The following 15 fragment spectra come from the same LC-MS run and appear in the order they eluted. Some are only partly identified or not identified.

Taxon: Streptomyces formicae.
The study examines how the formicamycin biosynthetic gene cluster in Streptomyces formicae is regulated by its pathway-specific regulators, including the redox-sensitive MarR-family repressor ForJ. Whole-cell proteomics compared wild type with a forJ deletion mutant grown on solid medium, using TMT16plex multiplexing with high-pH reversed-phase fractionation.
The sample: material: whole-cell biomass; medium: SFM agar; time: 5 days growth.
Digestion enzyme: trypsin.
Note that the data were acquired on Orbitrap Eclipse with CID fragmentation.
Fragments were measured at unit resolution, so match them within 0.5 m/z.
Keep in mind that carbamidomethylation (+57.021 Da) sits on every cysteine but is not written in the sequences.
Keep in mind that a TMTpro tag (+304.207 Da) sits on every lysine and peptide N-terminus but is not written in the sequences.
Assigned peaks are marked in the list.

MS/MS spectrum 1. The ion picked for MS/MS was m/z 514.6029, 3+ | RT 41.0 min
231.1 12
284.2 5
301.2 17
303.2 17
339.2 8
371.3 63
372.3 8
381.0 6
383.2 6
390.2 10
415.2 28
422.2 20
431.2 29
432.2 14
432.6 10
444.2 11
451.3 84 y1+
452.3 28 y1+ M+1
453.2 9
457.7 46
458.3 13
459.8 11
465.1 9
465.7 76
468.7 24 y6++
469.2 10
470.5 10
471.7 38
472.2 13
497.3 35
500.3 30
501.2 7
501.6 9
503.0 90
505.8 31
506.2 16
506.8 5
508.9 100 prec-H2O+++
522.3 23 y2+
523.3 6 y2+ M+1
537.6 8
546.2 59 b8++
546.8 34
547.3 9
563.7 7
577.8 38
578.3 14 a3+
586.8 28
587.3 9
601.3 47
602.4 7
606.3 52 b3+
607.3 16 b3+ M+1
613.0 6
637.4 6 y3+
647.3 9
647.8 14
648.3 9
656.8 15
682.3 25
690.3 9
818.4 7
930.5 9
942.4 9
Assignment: DDAPSDDAK
How sure: secure, 99%
Bonds covered: 4 of 8
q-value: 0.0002

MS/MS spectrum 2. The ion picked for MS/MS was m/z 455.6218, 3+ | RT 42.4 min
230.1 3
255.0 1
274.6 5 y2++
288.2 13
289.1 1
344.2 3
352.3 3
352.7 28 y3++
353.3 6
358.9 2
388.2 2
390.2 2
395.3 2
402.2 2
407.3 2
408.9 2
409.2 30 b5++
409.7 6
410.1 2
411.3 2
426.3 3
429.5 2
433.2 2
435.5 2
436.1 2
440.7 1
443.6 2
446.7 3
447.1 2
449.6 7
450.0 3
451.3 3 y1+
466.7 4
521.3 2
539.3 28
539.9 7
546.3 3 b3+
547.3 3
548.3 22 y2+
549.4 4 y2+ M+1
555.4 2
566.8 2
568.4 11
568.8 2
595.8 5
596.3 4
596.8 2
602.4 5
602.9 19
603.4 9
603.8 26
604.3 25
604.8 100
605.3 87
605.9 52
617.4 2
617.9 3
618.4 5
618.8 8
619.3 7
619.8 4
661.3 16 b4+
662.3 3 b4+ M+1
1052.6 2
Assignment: AGIDRPK
How sure: secure, 99%
Bonds covered: 4 of 6
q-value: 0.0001

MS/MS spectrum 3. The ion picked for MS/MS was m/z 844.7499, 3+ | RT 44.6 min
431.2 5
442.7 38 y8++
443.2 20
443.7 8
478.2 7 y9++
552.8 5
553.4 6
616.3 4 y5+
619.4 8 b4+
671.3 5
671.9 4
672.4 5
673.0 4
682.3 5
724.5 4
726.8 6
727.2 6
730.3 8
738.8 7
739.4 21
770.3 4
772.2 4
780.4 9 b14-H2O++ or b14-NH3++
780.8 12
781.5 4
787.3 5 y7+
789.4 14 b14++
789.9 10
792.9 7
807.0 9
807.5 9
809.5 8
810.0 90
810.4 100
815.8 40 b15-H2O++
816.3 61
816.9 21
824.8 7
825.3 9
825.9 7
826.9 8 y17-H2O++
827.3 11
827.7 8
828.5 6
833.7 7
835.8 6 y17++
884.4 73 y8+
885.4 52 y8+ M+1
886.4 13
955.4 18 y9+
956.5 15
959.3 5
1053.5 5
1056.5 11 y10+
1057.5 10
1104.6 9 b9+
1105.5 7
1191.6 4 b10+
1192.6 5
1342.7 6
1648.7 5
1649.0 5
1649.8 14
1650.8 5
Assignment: GSAVNQDGASNGLTAPNGPSQER as its M+1 isotope
How sure: probable, 90%
Bonds covered: 9 of 22

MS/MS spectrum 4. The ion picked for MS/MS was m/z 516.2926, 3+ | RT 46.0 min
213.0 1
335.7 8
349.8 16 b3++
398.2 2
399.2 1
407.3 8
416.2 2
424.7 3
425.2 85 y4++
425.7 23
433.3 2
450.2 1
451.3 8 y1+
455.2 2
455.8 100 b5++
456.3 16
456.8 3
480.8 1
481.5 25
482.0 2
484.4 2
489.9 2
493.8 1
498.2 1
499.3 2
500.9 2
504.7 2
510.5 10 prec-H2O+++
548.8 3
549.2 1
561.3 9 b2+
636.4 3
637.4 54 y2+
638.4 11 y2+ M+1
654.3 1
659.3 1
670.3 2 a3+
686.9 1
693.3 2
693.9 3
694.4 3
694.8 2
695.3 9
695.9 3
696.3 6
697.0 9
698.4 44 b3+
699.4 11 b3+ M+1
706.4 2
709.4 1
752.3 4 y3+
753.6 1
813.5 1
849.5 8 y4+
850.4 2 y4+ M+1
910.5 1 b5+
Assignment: QQHPDWK
How sure: secure, 99%
Bonds covered: 5 of 6
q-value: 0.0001

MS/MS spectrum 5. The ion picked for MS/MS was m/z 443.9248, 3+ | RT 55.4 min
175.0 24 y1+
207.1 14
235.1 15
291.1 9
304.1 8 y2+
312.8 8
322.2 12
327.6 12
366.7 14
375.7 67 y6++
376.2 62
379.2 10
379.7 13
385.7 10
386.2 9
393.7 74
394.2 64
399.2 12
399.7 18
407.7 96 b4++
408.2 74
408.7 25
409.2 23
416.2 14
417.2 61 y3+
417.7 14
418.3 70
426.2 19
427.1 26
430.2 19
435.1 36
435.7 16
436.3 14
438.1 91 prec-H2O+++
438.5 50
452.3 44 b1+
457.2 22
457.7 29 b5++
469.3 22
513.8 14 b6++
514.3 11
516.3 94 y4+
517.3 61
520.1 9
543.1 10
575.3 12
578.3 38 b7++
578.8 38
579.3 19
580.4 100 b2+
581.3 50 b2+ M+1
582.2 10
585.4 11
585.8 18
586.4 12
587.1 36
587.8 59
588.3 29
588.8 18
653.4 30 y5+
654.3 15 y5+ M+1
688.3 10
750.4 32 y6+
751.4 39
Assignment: FQPHVLER
How sure: secure, 99%
Bonds covered: 7 of 7
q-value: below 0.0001

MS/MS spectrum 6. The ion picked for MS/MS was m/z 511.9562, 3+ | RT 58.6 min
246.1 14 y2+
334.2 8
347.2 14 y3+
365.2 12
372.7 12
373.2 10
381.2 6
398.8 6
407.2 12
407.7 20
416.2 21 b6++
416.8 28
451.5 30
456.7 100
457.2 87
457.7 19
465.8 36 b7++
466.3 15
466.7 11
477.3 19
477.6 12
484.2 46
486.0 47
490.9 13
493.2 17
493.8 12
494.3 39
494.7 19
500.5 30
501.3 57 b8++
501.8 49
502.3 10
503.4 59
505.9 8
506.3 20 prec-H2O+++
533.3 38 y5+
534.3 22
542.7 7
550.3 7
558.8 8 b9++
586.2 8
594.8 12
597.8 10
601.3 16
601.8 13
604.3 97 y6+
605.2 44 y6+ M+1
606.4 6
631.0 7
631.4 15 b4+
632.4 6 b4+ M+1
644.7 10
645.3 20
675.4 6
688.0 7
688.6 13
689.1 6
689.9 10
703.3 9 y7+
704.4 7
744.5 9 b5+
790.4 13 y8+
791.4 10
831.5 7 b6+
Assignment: APTGLSVADATAR
How sure: probable, 90%
Bonds covered: 8 of 12
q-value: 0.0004

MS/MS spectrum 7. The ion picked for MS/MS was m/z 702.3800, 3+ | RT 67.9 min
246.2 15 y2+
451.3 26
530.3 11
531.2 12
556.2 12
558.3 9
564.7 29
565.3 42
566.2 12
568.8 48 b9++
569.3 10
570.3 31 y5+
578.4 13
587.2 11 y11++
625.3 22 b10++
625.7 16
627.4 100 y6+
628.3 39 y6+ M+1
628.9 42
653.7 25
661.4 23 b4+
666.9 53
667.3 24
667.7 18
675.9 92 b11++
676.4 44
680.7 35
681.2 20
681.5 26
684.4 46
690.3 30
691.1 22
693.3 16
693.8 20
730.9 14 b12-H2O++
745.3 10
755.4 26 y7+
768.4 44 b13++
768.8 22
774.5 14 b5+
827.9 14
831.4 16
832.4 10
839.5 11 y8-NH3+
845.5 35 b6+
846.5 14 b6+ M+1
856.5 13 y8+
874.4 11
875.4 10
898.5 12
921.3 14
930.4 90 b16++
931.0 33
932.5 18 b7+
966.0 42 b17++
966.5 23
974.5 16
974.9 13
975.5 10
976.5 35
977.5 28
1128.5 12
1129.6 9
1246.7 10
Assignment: VDAALASGM[Oxidation]LTQGPQVAR
How sure: probable, 90%
Bonds covered: 11 of 17
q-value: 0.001

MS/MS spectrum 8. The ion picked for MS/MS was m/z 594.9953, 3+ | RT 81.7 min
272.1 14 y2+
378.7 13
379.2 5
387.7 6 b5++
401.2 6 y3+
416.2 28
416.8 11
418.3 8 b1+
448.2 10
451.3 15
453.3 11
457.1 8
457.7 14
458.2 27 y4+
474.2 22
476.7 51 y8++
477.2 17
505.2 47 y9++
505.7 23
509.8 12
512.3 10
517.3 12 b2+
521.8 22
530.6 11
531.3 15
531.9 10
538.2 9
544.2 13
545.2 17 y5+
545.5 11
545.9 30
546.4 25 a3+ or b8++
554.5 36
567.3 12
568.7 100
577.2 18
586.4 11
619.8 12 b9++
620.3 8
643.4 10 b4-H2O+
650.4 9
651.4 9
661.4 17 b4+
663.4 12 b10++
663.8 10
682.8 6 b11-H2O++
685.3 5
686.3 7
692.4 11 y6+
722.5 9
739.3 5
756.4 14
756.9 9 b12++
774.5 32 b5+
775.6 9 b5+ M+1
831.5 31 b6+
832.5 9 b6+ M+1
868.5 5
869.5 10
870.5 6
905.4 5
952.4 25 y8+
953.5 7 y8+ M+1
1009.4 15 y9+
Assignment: IVGSIGPYFSGEPR
How sure: secure, 99%
Bonds covered: 10 of 13
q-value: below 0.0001

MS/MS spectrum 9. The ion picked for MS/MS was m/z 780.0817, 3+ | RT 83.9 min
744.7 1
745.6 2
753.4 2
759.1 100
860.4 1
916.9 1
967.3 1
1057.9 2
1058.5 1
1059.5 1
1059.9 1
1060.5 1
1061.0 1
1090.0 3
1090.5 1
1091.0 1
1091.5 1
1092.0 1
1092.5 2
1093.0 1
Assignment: TPFREEVWQQLIQGM[Oxidation]R
How sure: uncertain, 60%
Competing matches: another sequence or form [uncertain, 40%]

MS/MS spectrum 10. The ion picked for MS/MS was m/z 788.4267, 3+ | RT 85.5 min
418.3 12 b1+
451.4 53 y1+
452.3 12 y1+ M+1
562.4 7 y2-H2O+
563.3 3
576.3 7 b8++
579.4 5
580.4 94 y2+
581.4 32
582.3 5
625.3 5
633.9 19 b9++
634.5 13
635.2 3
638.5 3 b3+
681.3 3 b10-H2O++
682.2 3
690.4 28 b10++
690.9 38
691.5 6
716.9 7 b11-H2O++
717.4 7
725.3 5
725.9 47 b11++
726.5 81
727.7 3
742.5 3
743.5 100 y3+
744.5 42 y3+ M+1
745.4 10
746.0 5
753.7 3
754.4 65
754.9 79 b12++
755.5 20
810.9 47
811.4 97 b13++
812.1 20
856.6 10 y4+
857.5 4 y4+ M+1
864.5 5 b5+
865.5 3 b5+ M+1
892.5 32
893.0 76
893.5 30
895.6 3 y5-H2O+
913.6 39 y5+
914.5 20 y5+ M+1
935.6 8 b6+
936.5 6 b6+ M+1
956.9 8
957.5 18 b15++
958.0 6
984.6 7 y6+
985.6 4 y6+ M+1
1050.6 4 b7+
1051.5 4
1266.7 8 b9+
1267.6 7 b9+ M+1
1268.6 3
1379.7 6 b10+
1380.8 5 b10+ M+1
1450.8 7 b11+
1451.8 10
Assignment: LYGPEADTDLAGLYEK
How sure: secure, 99%
Bonds covered: 13 of 15
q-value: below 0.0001

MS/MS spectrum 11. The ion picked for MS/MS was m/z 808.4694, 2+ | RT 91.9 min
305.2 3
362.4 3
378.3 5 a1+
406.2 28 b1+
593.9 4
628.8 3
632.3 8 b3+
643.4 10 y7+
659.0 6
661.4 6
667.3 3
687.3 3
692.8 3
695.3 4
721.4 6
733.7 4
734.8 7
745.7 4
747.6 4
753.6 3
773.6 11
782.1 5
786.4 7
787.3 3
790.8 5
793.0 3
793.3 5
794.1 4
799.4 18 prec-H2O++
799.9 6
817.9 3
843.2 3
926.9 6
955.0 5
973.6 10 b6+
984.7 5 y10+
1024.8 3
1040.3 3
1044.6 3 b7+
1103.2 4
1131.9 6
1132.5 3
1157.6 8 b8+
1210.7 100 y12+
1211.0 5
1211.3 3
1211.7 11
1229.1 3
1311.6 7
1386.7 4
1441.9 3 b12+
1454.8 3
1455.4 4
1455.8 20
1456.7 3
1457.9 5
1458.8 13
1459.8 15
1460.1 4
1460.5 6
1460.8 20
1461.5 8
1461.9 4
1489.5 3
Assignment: TPELVEALVGGAR
How sure: secure, 99%
Bonds covered: 6 of 12
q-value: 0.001

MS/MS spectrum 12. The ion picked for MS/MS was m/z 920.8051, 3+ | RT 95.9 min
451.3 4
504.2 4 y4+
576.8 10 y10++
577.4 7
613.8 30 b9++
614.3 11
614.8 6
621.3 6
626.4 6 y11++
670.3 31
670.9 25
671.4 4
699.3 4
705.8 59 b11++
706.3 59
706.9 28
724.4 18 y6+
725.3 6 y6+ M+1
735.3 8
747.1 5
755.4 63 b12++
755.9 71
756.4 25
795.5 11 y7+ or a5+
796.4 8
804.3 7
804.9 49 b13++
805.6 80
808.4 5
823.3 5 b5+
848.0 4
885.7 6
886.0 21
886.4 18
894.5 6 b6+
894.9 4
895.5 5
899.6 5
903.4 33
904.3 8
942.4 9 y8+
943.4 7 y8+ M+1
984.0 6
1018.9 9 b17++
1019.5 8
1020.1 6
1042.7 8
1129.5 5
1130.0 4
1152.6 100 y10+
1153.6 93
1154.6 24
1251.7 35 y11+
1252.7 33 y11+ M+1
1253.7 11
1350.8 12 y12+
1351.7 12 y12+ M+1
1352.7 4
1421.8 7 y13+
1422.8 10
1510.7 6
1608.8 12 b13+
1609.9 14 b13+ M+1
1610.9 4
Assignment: SNLGM[Oxidation]AM[Oxidation]QGLAVVPLFAGYDVDR
How sure: secure, 99%
Bonds covered: 10 of 22
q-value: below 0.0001

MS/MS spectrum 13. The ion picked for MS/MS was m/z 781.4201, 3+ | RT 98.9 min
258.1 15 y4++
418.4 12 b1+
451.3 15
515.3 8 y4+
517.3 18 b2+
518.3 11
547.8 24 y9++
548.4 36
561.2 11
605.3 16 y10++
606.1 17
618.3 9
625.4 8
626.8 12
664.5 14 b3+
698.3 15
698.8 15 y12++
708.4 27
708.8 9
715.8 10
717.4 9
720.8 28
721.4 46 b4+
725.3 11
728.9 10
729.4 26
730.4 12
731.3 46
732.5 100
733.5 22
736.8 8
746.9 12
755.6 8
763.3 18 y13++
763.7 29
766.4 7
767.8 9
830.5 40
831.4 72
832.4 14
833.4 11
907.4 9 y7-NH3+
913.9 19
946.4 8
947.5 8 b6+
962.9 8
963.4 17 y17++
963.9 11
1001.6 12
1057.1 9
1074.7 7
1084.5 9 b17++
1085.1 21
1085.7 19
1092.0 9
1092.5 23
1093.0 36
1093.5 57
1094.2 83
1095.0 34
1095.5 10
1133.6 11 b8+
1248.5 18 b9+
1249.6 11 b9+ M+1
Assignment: LVFGPEADDAVFFDALRR
How sure: secure, 99%
Bonds covered: 10 of 17
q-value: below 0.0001

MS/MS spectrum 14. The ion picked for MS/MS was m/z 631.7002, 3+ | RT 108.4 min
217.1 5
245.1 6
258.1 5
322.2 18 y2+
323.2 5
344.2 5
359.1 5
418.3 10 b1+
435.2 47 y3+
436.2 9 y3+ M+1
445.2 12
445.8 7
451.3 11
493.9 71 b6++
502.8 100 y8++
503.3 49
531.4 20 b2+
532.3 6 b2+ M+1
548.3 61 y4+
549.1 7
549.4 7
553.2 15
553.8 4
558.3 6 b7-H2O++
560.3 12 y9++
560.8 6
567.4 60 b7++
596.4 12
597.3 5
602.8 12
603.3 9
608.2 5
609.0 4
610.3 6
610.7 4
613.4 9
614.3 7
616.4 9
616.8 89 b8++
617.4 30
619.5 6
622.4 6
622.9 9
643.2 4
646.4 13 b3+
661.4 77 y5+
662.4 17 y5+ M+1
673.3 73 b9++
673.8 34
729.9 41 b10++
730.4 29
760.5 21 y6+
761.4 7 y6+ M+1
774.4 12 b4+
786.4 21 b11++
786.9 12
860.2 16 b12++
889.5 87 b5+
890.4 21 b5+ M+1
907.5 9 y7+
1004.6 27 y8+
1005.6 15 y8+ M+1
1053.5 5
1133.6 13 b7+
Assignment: LLDQDPFVLLLM[Oxidation]R
How sure: secure, 99%
Bonds covered: 12 of 12
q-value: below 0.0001

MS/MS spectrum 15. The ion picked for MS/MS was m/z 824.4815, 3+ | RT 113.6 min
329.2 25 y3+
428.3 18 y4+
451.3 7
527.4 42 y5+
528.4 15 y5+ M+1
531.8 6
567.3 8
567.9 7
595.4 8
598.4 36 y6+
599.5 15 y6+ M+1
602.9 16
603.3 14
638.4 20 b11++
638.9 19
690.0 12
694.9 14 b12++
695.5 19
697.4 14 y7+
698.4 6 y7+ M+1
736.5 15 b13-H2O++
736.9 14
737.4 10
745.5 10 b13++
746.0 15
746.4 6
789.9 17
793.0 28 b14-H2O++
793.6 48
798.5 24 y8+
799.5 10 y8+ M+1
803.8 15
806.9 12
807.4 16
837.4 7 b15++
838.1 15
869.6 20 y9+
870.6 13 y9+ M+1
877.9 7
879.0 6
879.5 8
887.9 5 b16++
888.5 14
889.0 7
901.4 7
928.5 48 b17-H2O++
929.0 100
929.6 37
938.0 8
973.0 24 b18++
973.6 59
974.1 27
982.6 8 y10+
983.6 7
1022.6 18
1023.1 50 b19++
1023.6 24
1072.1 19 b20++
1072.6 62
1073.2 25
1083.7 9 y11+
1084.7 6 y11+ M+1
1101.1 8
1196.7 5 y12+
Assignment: ILACTAAGAAAITLATVAVVGPR
How sure: probable, 90%
Bonds covered: 10 of 22
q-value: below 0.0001